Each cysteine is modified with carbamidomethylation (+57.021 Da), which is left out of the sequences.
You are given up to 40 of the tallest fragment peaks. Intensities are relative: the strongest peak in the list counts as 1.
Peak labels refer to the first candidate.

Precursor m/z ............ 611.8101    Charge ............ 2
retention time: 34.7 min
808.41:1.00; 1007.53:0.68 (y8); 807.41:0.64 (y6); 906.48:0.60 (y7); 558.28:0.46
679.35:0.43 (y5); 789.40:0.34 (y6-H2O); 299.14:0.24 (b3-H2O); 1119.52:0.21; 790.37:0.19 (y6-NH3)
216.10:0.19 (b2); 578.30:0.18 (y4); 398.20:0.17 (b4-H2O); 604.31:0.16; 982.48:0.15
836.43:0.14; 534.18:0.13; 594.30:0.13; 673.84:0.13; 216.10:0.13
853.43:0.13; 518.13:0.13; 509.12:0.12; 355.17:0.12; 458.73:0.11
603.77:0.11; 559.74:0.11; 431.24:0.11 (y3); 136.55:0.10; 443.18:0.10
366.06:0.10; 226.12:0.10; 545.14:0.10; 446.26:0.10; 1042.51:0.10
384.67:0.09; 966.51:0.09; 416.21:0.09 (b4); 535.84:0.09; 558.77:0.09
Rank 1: SQTVQTFQQR
Reliability: 99%
Modified residues: none
Monoisotopic mass: 1221.6102 Da
Share of listed intensity explained: 46%
Cleavages seen: 6 of 9
Organism: Schizosaccharomyces pombe

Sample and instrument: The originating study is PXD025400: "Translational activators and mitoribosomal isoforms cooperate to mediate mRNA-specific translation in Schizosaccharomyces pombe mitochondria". The sample was sourced from Schizosaccharomyces pombe 927. Digestion was done with trypsin. The spectra were recorded on timsTOF Pro.